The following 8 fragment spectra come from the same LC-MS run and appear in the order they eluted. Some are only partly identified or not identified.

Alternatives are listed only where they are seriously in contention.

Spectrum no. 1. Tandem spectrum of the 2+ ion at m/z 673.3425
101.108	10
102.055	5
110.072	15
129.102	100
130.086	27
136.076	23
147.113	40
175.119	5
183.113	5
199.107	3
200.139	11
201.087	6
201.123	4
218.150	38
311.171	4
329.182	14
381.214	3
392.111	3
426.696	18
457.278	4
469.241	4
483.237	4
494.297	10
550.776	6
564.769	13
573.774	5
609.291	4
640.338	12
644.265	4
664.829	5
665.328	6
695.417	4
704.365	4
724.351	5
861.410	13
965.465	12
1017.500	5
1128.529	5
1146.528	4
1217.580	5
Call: KAEGVHDDLYAK (prob. 0.99)
Error: +2.3 ppm
Protein's organism: Coprothermobacter proteolyticus
Marked peaks:
y1 147.113
y2 218.150
y3 381.214
y4 494.297
y6 724.351
y7 861.410
y9 1017.500
y10²⁺ 573.774
y11 1217.580
y11²⁺ 609.291
b2 200.139
b3 329.182
b8²⁺ 426.696
b9 965.465
b9²⁺ 483.237
b10 1128.529
b10²⁺ 564.769
y1-H2O 129.102
y1-NH3 130.086
y2-NH3 201.123
b2-NH3 183.113
b3-H2O 311.171
a1 101.108
p-NH3²⁺ 664.829
internal AE 201.087
immonium E 102.055
immonium H 110.072
immonium Y 136.076
p-NH3²⁺ M+1 665.328

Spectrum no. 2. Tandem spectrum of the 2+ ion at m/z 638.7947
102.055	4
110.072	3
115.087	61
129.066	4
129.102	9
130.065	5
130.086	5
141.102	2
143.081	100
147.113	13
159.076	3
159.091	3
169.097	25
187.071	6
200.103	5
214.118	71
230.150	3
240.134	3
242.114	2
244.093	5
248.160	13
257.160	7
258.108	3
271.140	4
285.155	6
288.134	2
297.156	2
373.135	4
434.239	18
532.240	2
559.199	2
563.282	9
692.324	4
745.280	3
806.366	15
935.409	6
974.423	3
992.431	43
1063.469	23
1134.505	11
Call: AAAAGENEEWTK (prob. 0.99)
Error: +1.3 ppm
Protein's organism: Acetivibrio thermocellus
Marked peaks:
y1 147.113
y2 248.160
y3 434.239
y4 563.282
y5 692.324
y6 806.366
y7 935.409
y8 992.431
y9 1063.469
y9²⁺ 532.240
y10 1134.505
b2 143.081
b3 214.118
b4 285.155
y1-H2O 129.102
y1-NH3 130.086
y2-H2O 230.150
y8-H2O 974.423
a2 115.087
a4 257.160
internal AG 129.066
internal GE-CO 159.076
internal GE 187.071
internal AAG 200.103
internal EN 244.093
internal AGE 258.108
internal AAAG 271.140
internal WT 288.134
internal ENE 373.135
immonium E 102.055
immonium W 159.091

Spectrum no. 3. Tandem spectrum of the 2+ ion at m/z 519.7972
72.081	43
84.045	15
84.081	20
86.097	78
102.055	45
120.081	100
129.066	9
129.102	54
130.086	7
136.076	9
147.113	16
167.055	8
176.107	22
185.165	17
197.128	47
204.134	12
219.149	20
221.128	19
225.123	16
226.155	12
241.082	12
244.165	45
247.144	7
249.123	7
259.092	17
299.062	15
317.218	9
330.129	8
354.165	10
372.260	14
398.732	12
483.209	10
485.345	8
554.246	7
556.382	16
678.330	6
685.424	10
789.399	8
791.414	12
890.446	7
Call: [Gln->pyro-Glu]-QIEEALKPK (prob. 0.99)
Error: +4.0 ppm
Protein's organism: Coprothermobacter proteolyticus
Marked peaks:
y1 147.113
y2 244.165
y3 372.260
y4 485.345
y5 556.382
y6 685.424
b2 225.123
b3 354.165
b4 483.209
b5 554.246
y1-H2O 129.102
y1-NH3 130.086
y2-H2O 226.155
y7-H2O²⁺ 398.732
a1 84.045
a2 197.128
internal EEA 330.129
immonium K-NH3 84.081
immonium L/I 86.097
immonium E 102.055

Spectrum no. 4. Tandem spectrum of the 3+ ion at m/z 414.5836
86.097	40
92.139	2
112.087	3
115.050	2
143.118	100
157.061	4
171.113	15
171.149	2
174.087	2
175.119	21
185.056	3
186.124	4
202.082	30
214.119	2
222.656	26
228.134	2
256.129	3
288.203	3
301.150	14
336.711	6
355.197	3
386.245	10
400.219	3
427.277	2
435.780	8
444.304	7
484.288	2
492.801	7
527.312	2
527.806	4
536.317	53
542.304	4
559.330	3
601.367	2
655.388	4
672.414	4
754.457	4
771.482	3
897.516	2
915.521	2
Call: GISNVVLDIRR (prob. 0.99)
Error: +3.1 ppm
Protein's organism: Tepidanaerobacter acetatoxydans
Marked peaks:
y1 175.119
y3 444.304
y3²⁺ 222.656
y4 559.330
y5 672.414
y5²⁺ 336.711
y6 771.482
y6²⁺ 386.245
y7²⁺ 435.780
y8²⁺ 492.801
y9²⁺ 536.317
b2 171.113
y3-NH3 427.277
y4-NH3 542.304
y5-NH3 655.388
y6-NH3 754.457
y8-NH3²⁺ 484.288
y9-H2O²⁺ 527.312
y9-NH3²⁺ 527.806
a2 143.118
internal SN-CO 174.087
internal NV-CO 186.124
internal SN 202.082
internal NV 214.119
internal SNV 301.150
internal SNVV 400.219
immonium L/I 86.097
immonium R-NH3 112.087

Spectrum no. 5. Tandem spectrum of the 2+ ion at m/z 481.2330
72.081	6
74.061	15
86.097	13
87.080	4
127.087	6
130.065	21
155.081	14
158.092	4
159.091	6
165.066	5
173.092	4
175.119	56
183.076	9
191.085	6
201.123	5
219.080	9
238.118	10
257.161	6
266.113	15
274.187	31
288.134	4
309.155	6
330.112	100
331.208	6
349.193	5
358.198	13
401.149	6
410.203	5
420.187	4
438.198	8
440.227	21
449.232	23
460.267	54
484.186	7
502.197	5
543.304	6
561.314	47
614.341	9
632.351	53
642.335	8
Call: [Gln->pyro-Glu]-QAM[Oxidation]ATWVR (prob. 0.99)
Error: +2.8 ppm
Protein's organism: Tepidanaerobacter acetatoxydans
Marked peaks:
y1 175.119
y2 274.187
y3 460.267
y4 561.314
y5 632.351
b2 183.076
b3 330.112
b4 401.149
b5 502.197
y1-NH3 158.092
y2-NH3 257.161
y4-H2O 543.304
y5-H2O 614.341
b2-H2O 165.066
b3-CH4SO 266.113
b5-CH4SO 438.198
b5-H2O 484.186
a2 155.081
p-CH4SO²⁺ 449.232
internal AT 173.092
internal AM[Oxidation]-CO 191.085
internal AM[Oxidation] 219.080
internal TW 288.134
immonium V 72.081
immonium T 74.061
immonium W 159.091

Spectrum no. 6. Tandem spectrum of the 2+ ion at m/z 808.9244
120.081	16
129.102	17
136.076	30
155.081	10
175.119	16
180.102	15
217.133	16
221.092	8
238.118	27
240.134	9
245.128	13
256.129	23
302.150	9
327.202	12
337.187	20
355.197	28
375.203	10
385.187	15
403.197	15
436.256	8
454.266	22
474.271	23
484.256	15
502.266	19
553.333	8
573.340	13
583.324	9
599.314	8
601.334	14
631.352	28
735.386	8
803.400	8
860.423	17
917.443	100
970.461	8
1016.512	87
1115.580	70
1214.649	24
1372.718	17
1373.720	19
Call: LGISYIEAGNPGSNPK (prob. 0.60); alternatively MKDLILADNEVEAR (prob. 0.05); alternatively something unlisted (prob. 0.35)
More than one sequence is compatible with the scan.
Marked peaks for the first candidate:
y5 502.266
y6 599.314
y10 970.461
b11 1115.580
y1-H2O 129.102
y5-H2O 484.256
immonium Y 136.076

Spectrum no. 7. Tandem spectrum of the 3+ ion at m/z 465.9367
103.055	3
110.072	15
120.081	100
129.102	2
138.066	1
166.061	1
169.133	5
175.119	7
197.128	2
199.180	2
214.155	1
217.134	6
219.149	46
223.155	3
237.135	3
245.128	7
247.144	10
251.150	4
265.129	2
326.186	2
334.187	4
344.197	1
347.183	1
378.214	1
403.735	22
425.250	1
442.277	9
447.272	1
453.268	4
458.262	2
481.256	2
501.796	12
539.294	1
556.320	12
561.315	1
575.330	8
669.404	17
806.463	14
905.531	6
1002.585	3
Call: FVFPVHLNPAVR (prob. 0.99)
Error: +4.3 ppm
Protein's organism: Coprothermobacter proteolyticus
Marked peaks:
y1 175.119
y4 442.277
y5 556.320
y6 669.404
y7 806.463
y7²⁺ 403.735
y8 905.531
y8²⁺ 453.268
y9 1002.585
y9²⁺ 501.796
y10²⁺ 575.330
b2 247.144
y4-NH3 425.250
y5-NH3 539.294
a2 219.149
internal PV-CO 169.133
internal PV 197.128
internal FP-CO 217.134
internal HL-CO 223.155
internal VH 237.135
internal FP 245.128
internal HL 251.150
internal PVH 334.187
internal VFP 344.197
internal PVHL 447.272
internal FPVH 481.256
internal PVHLN 561.315
immonium H 110.072
immonium F 120.081

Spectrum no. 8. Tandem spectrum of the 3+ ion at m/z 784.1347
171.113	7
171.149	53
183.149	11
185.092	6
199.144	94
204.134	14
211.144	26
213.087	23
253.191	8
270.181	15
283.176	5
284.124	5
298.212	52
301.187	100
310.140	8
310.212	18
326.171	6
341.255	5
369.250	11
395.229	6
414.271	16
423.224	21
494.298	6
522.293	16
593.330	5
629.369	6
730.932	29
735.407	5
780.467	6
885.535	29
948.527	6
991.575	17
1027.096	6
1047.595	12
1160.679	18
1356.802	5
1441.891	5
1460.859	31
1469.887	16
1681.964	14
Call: VVVAPDPLVPEGRPNLLAVLPGK (prob. 0.90)
Error: +1.6 ppm
Protein's organism: Coprothermobacter proteolyticus
Marked peaks:
y2 204.134
y3 301.187
y4 414.271
y14 1460.859
y14²⁺ 730.932
y15²⁺ 780.467
y17²⁺ 885.535
y19²⁺ 991.575
y20²⁺ 1027.096
b2 199.144
b3 298.212
b4 369.250
y3-H2O 283.176
a2 171.149
a4 341.255
internal VA 171.113
internal PL-CO 183.149
internal PD-CO 185.092
internal PL 211.144
internal PD 213.087
internal VVA 270.181
internal APD 284.124
internal PDP 310.140
internal PLV 310.212
internal DPL 326.171
internal PDPL 423.224
internal PDPLV 522.293
internal PLVPEG 593.330

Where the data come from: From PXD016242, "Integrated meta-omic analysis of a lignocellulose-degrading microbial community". Conditions of this sample: organism: SEM1b microbial consortium (Ruminiclostridium thermocellum, Coprothermobacter proteolyticus, Methanothermobacter thermautotrophicus and others); material: cells from culture; medium: spruce cellulose medium; time: 23 h. Proteins were proteolysed with trypsin. Measured on Q Exactive (HCD).